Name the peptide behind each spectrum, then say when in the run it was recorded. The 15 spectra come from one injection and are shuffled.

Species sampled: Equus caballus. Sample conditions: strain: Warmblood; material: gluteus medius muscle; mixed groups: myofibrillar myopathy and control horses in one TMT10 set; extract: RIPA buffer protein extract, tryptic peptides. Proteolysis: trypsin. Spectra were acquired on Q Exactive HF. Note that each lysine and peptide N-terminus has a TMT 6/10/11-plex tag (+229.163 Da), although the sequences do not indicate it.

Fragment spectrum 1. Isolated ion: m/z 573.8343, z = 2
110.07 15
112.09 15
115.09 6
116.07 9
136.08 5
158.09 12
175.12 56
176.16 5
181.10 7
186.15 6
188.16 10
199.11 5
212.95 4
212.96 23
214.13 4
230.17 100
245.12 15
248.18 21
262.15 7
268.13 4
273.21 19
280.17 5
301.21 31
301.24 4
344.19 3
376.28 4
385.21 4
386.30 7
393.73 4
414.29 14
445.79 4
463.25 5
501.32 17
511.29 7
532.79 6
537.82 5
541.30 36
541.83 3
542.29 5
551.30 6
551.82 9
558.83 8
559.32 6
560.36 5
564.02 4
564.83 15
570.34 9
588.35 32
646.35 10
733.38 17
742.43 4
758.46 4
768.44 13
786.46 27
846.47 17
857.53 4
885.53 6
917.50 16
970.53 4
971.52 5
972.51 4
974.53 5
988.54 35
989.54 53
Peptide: AISSPTVSR
P(correct): 99%
Fragment annotation: {"112.09": "imm R-NH3", "158.09": "y1-NH3", "175.12": "y1", "181.10": "int(PT-H2O)", "199.11": "int(PT)", "230.17": "tag ion", "245.12": "y2-NH3", "262.15": "y2", "273.21": "a1", "280.17": "y5 2+", "301.21": "b1", "344.19": "y3-NH3", "385.21": "int(ISSP)", "386.30": "a2", "414.29": "b2", "501.32": "b3", "541.30": "y5-H2O", "542.29": "y5-NH3", "559.32": "y5", "560.36": "a4", "564.83": "prec-H2O 2+", "570.34": "b4-H2O", "588.35": "b4", "646.35": "y6", "733.38": "y7", "758.46": "a6", "768.44": "b6-H2O", "786.46": "b6", "846.47": "y8", "857.53": "a7", "885.53": "b7"}
Elution time: 36.7 minutes

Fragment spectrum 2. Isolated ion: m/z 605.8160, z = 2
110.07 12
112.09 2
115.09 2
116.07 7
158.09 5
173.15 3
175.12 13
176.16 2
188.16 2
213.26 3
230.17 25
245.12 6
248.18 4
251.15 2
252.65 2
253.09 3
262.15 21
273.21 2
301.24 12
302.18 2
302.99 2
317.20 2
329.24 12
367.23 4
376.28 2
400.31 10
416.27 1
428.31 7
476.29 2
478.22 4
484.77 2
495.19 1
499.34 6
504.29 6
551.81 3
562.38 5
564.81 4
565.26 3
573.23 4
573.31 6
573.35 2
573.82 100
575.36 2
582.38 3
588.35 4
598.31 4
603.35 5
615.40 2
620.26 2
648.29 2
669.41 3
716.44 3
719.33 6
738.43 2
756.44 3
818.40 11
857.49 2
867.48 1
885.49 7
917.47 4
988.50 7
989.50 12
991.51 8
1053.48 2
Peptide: VVAM(ox)SSESR
P(correct): 99%
Fragment annotation: {"112.09": "imm R-NH3", "158.09": "y1-NH3", "175.12": "y1", "230.17": "tag ion", "245.12": "y2-NH3", "262.15": "y2", "301.24": "a1", "329.24": "b1", "400.31": "a2", "428.31": "b2", "478.22": "y4", "499.34": "b3", "565.26": "y5", "573.82": "prec-CH4SO 2+", "582.38": "b4-CH4SO", "648.29": "y6-CH4SO", "669.41": "b5-CH4SO", "719.33": "y7-CH4SO", "756.44": "b6-CH4SO", "818.40": "y8-CH4SO", "885.49": "b7-CH4SO"}
Elution time: 25.9 minutes

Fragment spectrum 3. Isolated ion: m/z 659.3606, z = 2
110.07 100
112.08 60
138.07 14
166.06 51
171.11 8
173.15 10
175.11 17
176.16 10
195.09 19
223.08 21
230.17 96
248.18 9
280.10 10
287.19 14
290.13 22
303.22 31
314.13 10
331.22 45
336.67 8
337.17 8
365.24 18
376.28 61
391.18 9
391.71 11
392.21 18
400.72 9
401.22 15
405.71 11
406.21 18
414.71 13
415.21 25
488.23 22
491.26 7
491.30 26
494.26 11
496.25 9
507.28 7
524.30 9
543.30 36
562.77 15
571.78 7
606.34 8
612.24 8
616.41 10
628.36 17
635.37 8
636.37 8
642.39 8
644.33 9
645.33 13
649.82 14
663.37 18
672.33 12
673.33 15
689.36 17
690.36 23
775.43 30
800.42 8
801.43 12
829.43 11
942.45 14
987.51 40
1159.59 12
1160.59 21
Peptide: TPDFHDK
P(correct): 99%
Fragment annotation: {"110.07": "imm H", "230.17": "tag ion", "303.22": "a1", "331.22": "b1", "376.28": "y1", "491.30": "y2", "494.26": "y6 2+", "543.30": "b3", "612.24": "int(PDFHD)", "628.36": "y3", "690.36": "b4", "775.43": "y4", "942.45": "b6", "987.51": "y6"}
Elution time: 38.3 minutes

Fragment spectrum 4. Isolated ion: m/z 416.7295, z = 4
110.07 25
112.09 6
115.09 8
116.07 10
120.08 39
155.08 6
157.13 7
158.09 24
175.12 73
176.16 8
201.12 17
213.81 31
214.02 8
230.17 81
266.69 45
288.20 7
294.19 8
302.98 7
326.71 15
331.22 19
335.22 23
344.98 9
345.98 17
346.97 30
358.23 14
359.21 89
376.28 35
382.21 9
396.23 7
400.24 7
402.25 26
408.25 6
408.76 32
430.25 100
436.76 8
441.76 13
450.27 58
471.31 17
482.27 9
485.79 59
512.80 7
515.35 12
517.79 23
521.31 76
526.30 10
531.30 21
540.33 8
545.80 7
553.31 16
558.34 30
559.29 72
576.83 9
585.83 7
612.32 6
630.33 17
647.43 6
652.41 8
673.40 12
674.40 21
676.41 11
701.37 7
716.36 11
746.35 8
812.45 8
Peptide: EAEAAM(ox)FHRK
P(correct): 99%
Fragment annotation: {"110.07": "imm H", "112.09": "imm R-NH3", "120.08": "imm F", "230.17": "tag ion", "266.69": "y2 2+", "326.71": "y3-NH3 2+", "331.22": "a1", "335.22": "y3 2+", "359.21": "b1", "376.28": "y1", "400.24": "y4-NH3 2+", "402.25": "a2", "408.76": "y4 2+", "430.25": "b2", "450.27": "y5-CH4SO 2+", "482.27": "y5 2+", "485.79": "y6-CH4SO 2+", "515.35": "y2-NH3", "517.79": "y6 2+", "521.31": "y7-CH4SO 2+", "531.30": "a3", "553.31": "y7 2+", "559.29": "b3", "612.32": "b4-H2O", "630.33": "b4", "652.41": "y3-NH3", "701.37": "b5"}
Elution time: 31.3 minutes

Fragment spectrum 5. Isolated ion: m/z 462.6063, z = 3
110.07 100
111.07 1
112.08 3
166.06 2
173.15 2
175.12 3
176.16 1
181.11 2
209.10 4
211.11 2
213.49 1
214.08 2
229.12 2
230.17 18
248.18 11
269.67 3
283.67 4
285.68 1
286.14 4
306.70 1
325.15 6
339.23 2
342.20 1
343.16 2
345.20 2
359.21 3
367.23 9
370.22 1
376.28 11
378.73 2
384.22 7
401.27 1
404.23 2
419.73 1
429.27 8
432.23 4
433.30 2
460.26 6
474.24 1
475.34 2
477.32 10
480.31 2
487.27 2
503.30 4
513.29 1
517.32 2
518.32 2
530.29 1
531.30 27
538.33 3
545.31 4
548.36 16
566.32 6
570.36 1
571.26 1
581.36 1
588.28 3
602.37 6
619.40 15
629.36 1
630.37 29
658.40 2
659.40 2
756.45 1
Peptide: ETAVHAATK
P(correct): 99%
Fragment annotation: {"110.07": "imm H", "181.11": "int(HA-CO)", "209.10": "int(HA)", "230.17": "tag ion", "359.21": "b1", "370.22": "y5-NH3 2+", "376.28": "y1", "378.73": "y5 2+", "384.22": "b5 2+", "419.73": "b6 2+", "460.26": "b2", "477.32": "y2", "503.30": "a3", "513.29": "b3-H2O", "531.30": "b3", "548.36": "y3", "602.37": "y4-NH3", "619.40": "y4", "630.37": "b4", "756.45": "y5"}
Elution time: 27.7 minutes

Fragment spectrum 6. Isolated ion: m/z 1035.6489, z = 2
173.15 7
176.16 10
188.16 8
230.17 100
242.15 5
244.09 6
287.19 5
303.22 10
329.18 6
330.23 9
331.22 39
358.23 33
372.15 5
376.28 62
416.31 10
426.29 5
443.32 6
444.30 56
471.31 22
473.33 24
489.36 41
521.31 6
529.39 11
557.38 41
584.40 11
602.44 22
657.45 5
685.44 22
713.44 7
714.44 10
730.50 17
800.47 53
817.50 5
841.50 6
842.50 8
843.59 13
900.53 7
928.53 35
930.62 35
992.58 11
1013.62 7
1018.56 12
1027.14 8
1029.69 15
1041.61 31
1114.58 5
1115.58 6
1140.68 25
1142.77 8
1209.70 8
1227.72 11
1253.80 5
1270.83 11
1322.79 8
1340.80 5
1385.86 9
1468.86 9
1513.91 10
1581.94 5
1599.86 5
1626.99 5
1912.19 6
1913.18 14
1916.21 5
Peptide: TLIQDQLVSLQILK
P(correct): 99%
Fragment annotation: {"230.17": "tag ion", "242.15": "int(IQ)", "244.09": "int(QD)", "303.22": "a1", "329.18": "int(SLQ)", "331.22": "b1", "372.15": "int(QDQ)", "376.28": "y1", "416.31": "a2", "426.29": "b2-H2O", "444.30": "b2", "489.36": "y2", "529.39": "a3", "557.38": "b3", "602.44": "y3", "657.45": "a4", "685.44": "b4", "730.50": "y4", "800.47": "b5", "843.59": "y5", "900.53": "a6", "928.53": "b6", "930.62": "y6", "1013.62": "a7", "1027.14": "prec-NH3 2+", "1029.69": "y7", "1041.61": "b7", "1140.68": "b8", "1142.77": "y8", "1209.70": "b9-H2O", "1227.72": "b9", "1253.80": "y9-NH3", "1270.83": "y9", "1322.79": "b10-H2O", "1340.80": "b10", "1385.86": "y10", "1468.86": "b11", "1513.91": "y11", "1581.94": "b12", "1626.99": "y12"}
Elution time: 92.5 minutes

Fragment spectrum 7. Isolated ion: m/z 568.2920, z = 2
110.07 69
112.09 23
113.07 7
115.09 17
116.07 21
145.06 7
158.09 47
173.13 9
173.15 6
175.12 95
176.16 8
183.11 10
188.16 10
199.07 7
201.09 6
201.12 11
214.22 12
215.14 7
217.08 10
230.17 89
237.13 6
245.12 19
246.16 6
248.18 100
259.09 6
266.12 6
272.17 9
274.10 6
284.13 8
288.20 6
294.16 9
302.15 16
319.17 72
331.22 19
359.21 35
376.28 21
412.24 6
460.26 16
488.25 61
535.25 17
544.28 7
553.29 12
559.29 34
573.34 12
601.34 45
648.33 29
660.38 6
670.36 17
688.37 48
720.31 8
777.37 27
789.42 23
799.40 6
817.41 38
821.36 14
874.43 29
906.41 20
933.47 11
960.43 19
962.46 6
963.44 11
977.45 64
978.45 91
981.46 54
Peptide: EELSEGSR
P(correct): 99%
Fragment annotation: {"112.09": "imm R-NH3", "145.06": "int(GS)", "158.09": "y1-NH3", "173.13": "int(LS-CO)", "175.12": "y1", "183.11": "int(LS-H2O)", "199.07": "int(SE-H2O)", "201.12": "int(LS)", "217.08": "int(SE)", "230.17": "tag ion", "245.12": "y2-NH3", "274.10": "int(SEG)", "302.15": "y3-NH3", "319.17": "y3", "331.22": "a1", "359.21": "b1", "460.26": "a2", "488.25": "b2", "535.25": "y5", "559.29": "prec-H2O 2+", "573.34": "a3", "601.34": "b3", "648.33": "y6", "660.38": "a4", "670.36": "b4-H2O", "688.37": "b4", "777.37": "y7", "789.42": "a5", "799.40": "b5-H2O", "817.41": "b5", "874.43": "b6"}
Elution time: 29.7 minutes

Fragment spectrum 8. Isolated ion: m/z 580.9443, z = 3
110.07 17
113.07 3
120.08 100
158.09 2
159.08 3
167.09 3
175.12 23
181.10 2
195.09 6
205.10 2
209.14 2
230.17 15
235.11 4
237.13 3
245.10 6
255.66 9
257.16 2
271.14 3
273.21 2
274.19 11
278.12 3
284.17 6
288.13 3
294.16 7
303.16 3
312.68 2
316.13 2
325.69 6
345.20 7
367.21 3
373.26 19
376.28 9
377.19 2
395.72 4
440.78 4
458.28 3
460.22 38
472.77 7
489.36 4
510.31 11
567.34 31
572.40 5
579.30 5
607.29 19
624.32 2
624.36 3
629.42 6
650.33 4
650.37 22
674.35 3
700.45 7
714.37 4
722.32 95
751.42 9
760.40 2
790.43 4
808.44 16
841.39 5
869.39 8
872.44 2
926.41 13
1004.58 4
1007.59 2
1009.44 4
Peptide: DDFDFGTM(ox)GHVVR
P(correct): 99%
Fragment annotation: {"110.07": "imm H", "120.08": "imm F", "158.09": "y1-NH3", "159.08": "int(GT)", "167.09": "int(GH-CO)", "175.12": "y1", "195.09": "int(GH)", "205.10": "int(FG)", "209.14": "int(HV-CO)", "230.17": "tag ion", "237.13": "int(HV)", "255.66": "y4 2+", "257.16": "y2-NH3", "274.19": "y2", "284.17": "y5 2+", "294.16": "int(GHV)", "345.20": "b1", "373.26": "y3", "460.22": "b2", "510.31": "y4", "567.34": "y5", "579.30": "a3", "607.29": "b3", "650.37": "y6-CH4SO", "714.37": "y6", "722.32": "b4", "751.42": "y7-CH4SO", "808.44": "y8-CH4SO", "841.39": "a5", "869.39": "b5", "872.44": "y8", "926.41": "b6", "1009.44": "b7-H2O"}
Elution time: 54.0 minutes

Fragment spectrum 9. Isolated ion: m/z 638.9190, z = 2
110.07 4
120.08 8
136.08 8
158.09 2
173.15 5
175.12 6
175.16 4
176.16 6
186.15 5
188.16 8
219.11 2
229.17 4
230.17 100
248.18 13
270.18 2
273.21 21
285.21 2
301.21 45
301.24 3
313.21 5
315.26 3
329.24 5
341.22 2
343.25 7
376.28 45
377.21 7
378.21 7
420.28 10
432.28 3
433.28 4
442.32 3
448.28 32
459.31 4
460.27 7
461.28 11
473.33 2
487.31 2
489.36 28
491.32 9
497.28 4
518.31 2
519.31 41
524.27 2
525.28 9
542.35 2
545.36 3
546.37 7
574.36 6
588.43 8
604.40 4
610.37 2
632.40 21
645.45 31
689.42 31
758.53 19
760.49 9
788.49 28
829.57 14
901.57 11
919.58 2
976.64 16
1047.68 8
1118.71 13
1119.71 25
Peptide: AFALGVIK
P(correct): 99%
Fragment annotation: {"120.08": "imm F", "219.11": "int(FA)", "230.17": "tag ion", "270.18": "int(LGV)", "273.21": "a1", "301.21": "b1", "341.22": "int(ALGV)", "376.28": "y1", "420.28": "a2", "448.28": "b2", "489.36": "y2", "491.32": "a3", "519.31": "b3", "588.43": "y3", "604.40": "a4", "632.40": "b4", "645.45": "y4", "689.42": "b5", "758.53": "y5", "760.49": "a6", "788.49": "b6", "829.57": "y6", "901.57": "b7", "976.64": "y7"}
Elution time: 72.0 minutes

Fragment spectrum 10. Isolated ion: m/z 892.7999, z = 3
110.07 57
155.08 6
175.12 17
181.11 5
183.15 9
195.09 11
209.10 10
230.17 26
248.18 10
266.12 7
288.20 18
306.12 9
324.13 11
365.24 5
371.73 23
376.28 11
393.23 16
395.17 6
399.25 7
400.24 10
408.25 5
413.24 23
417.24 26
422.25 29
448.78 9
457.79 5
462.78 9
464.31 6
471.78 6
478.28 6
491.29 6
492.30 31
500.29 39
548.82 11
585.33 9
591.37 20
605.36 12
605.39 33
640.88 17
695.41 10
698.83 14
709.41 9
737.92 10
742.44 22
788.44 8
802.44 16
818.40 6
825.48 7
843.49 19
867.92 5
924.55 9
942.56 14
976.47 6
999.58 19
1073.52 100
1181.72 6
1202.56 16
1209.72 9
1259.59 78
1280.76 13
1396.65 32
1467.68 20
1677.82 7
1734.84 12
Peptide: YVIHTVGPIAHGEPSASQADELR
P(correct): 99%
Fragment annotation: {"110.07": "imm H", "155.08": "int(GP)", "175.12": "y1", "181.11": "int(AH-CO)", "195.09": "int(HG)", "209.10": "int(AH)", "230.17": "tag ion", "266.12": "int(AHG)", "288.20": "y2", "306.12": "int(HGE-H2O)", "324.13": "int(HGE)", "365.24": "a1", "371.73": "b4 2+", "393.23": "b1", "395.17": "int(AHGE)", "413.24": "b5-H2O 2+", "417.24": "y3", "422.25": "b5 2+", "462.78": "b6-H2O 2+", "464.31": "a2", "471.78": "b6 2+", "491.29": "b7-H2O 2+", "492.30": "b2", "500.29": "b7 2+", "548.82": "b8 2+", "605.36": "b9 2+", "605.39": "b3", "640.88": "b10 2+", "698.83": "y13 2+", "709.41": "b11 2+", "737.92": "b12 2+", "742.44": "b4", "802.44": "b13 2+", "818.40": "y7", "825.48": "b5-H2O", "843.49": "b5", "867.92": "y17 2+", "924.55": "b6-H2O", "942.56": "b6", "976.47": "y9", "999.58": "b7", "1073.52": "y10", "1181.72": "a9", "1202.56": "y11", "1209.72": "b9", "1259.59": "y12", "1280.76": "b10", "1396.65": "y13", "1467.68": "y14", "1677.82": "y16", "1734.84": "y17"}
Elution time: 52.8 minutes

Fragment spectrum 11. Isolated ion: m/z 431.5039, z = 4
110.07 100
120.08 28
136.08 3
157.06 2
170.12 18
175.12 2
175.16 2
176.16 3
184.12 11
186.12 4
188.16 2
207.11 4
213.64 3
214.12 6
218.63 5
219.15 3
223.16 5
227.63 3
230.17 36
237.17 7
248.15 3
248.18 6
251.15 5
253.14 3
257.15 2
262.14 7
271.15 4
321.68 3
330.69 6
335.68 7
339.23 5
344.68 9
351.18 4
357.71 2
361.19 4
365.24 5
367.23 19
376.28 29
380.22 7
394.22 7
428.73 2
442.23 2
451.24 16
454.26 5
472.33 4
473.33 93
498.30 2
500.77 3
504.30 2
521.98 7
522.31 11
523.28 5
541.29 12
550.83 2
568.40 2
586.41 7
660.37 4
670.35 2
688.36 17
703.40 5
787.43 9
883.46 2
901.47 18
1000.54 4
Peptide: HSSFVNVHLPK
P(correct): 99%
Fragment annotation: {"110.07": "imm H", "120.08": "imm F", "184.12": "b1 2+", "186.12": "int(VN-CO)", "214.12": "int(VN)", "218.63": "b2-H2O 2+", "223.16": "int(HL-CO)", "227.63": "b2 2+", "230.17": "tag ion", "237.17": "y2 2+", "251.15": "int(HL)", "262.14": "b3-H2O 2+", "271.15": "b3 2+", "335.68": "b4-H2O 2+", "339.23": "a1", "344.68": "b4 2+", "351.18": "int(NVH)", "361.19": "int(FVN)", "367.23": "b1", "376.28": "y1", "394.22": "b5 2+", "442.23": "b6-H2O 2+", "451.24": "b6 2+", "454.26": "b2", "473.33": "y2", "500.77": "b7 2+", "523.28": "b3-H2O", "541.29": "b3", "568.40": "y3-H2O", "586.41": "y3", "660.37": "a4", "670.35": "b4-H2O", "688.36": "b4", "787.43": "b5", "883.46": "b6-H2O", "901.47": "b6", "1000.54": "b7"}
Elution time: 46.9 minutes

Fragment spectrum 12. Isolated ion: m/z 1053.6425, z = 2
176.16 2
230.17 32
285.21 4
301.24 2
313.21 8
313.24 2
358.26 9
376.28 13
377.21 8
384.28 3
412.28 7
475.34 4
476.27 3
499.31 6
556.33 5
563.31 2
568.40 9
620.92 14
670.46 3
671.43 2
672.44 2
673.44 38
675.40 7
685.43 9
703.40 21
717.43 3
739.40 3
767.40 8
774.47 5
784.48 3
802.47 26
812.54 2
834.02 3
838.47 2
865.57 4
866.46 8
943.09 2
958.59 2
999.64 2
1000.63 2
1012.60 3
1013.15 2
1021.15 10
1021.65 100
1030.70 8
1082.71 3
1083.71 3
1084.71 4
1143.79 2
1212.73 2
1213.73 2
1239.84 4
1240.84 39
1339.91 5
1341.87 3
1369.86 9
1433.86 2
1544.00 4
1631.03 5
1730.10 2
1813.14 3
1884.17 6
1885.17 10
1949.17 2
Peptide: M(ox)VSGFVPLKPTVK
P(correct): 99%
Fragment annotation: {"230.17": "tag ion", "358.26": "y1-H2O", "376.28": "y1", "377.21": "b1", "412.28": "b2-CH4SO", "475.34": "y2", "476.27": "b2", "499.31": "b3-CH4SO", "556.33": "b4-CH4SO", "563.31": "b3", "568.40": "int(PLK)", "620.92": "y7 2+", "670.46": "y8 2+", "673.44": "y4", "703.40": "b5-CH4SO", "717.43": "b9 2+", "739.40": "a5", "767.40": "b5", "802.47": "b6-CH4SO", "838.47": "a6", "865.57": "int(PLKPTV)", "866.46": "b6", "1012.60": "b8-CH4SO", "1021.65": "prec-CH4SO 2+", "1030.70": "y5", "1143.79": "y6", "1240.84": "y7", "1339.91": "y8", "1369.86": "b9-CH4SO", "1433.86": "b9", "1544.00": "y10", "1631.03": "y11", "1730.10": "y12"}
Elution time: 62.8 minutes

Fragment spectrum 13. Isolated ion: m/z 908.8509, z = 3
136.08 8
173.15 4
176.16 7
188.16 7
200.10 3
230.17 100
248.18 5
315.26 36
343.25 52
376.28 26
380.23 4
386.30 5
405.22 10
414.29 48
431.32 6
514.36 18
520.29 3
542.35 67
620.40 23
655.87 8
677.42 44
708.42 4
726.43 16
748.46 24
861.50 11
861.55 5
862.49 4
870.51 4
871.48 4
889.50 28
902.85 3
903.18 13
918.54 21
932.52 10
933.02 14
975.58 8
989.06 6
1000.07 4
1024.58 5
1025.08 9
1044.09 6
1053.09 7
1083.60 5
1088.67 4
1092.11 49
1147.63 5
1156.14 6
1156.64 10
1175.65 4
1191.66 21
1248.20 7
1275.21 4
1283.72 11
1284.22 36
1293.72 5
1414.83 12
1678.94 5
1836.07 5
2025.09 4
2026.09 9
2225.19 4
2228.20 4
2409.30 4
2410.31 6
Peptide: IAQPSYPPARPASALNLAGPFK
P(correct): 99%
Fragment annotation: {"136.08": "imm Y", "200.10": "int(AQ)", "230.17": "tag ion", "315.26": "a1", "343.25": "b1", "376.28": "y1", "386.30": "a2", "414.29": "b2", "514.36": "a3", "542.35": "b3", "620.40": "y3", "655.87": "b10 2+", "677.42": "y4", "708.42": "b5-H2O", "726.43": "b5", "748.46": "y5", "861.50": "y15-NH3 2+", "861.55": "y6", "871.48": "b6-H2O", "889.50": "b6", "902.85": "prec-H2O 3+", "903.18": "prec-NH3 3+", "918.54": "y16 2+", "932.52": "b16 2+", "933.02": "b16 2+ iso1", "975.58": "y7", "989.06": "b17 2+", "1000.07": "y17 2+", "1024.58": "b18 2+", "1025.08": "b18 2+ iso1", "1044.09": "b19-H2O 2+", "1053.09": "b19 2+", "1083.60": "b8", "1088.67": "y8", "1092.11": "y19 2+", "1147.63": "y20-NH3 2+", "1156.14": "y20 2+", "1156.64": "y20 2+ iso1", "1191.66": "y21 2+", "1293.72": "b10-NH3", "1414.83": "y12", "1836.07": "y16"}
Elution time: 72.2 minutes

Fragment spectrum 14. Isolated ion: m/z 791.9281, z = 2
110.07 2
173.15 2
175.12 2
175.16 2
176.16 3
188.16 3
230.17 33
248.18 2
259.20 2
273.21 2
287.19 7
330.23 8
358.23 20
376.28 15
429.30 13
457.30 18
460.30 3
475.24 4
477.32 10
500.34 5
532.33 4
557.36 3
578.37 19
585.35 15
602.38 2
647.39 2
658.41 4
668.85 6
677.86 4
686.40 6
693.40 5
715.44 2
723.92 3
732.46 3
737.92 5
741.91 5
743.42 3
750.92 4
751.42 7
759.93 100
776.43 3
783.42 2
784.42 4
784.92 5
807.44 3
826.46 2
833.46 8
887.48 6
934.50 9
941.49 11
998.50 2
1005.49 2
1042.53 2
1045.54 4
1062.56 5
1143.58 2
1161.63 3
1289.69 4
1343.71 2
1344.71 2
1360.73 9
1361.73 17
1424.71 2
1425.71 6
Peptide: GAVQTGM(ox)DTTK
P(correct): 99%
Fragment annotation: {"230.17": "tag ion", "259.20": "a1", "287.19": "b1", "330.23": "a2", "358.23": "b2", "376.28": "y1", "429.30": "a3", "457.30": "b3", "460.30": "y2-NH3", "477.32": "y2", "557.36": "a4", "578.37": "y3", "585.35": "b4", "658.41": "a5", "686.40": "b5", "693.40": "y4", "743.42": "b6", "759.93": "prec-CH4SO 2+", "776.43": "y5-CH4SO", "783.42": "prec-NH3 2+", "826.46": "b7-CH4SO", "833.46": "y6-CH4SO", "934.50": "y7-CH4SO", "941.49": "b8-CH4SO", "998.50": "y7", "1005.49": "b8", "1042.53": "b9-CH4SO", "1062.56": "y8-CH4SO", "1143.58": "b10-CH4SO", "1161.63": "y9-CH4SO"}
Elution time: 33.0 minutes

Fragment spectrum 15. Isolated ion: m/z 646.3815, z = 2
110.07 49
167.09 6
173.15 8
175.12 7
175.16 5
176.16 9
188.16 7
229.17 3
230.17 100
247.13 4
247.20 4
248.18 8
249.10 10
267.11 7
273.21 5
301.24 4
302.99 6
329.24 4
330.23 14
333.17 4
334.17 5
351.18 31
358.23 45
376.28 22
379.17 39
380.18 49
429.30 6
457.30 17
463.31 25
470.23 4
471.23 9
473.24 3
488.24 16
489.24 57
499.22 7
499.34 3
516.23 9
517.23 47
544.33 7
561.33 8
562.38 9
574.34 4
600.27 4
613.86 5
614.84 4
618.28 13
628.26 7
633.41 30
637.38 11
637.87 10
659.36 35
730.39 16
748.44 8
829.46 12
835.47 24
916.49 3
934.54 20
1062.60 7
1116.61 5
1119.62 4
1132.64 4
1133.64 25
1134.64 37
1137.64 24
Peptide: QVSDAVSK
P(correct): 99%
Fragment annotation: {"230.17": "tag ion", "330.23": "a1", "358.23": "b1", "376.28": "y1", "429.30": "a2", "457.30": "b2", "463.31": "y2", "544.33": "b3", "562.38": "y3", "633.41": "y4", "637.38": "prec-H2O 2+", "637.87": "prec-NH3 2+", "659.36": "b4", "730.39": "b5", "748.44": "y5", "829.46": "b6", "835.47": "y6", "916.49": "b7", "934.54": "y7"}
Elution time: 39.4 minutes